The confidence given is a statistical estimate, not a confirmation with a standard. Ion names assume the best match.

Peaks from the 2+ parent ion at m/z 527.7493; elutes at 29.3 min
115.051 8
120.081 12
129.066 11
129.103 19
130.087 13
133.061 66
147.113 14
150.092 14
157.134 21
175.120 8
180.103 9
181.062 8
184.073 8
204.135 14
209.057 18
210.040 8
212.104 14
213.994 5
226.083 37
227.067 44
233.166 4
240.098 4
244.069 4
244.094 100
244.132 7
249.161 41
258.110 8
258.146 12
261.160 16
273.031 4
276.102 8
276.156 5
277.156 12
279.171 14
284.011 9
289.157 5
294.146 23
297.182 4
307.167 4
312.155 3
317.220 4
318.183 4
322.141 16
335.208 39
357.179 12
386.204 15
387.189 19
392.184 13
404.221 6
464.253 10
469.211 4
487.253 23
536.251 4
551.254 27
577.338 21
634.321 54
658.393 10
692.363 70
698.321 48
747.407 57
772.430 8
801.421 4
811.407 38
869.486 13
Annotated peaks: {"120.081": "Imm-F", "129.103": "y1-H2O", "130.087": "y1-NH3", "147.113": "y1", "226.083": "b2-H2O", "227.067": "b2-NH3", "244.094": "b2", "258.146": "y2-H2O", "276.156": "y2", "357.179": "b3", "386.204": "y3-H2O", "387.189": "y3-NH3", "487.253": "y4-CH4SO", "551.254": "y4", "634.321": "y5-CH4SO", "698.321": "y5", "747.407": "y6-CH4SO", "811.407": "y6"}
Potential peptides:
* DQLFM(+15.99)QEK (0.99)
PTMs: oxidation on M5
Elemental formula: C45H71N11O16S
Monoisotopic mass: 1053.4801 Da
Error: +3.7 ppm
Bond coverage: 5 of 7
From protein: Myb-related protein B (MYBL2, P10244)
Precursor neutral mass: 1053.484 Da

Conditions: Material from Homo sapiens was analysed. The peptides come from proteins digested with trypsin. MS/MS fragmentation: HCD.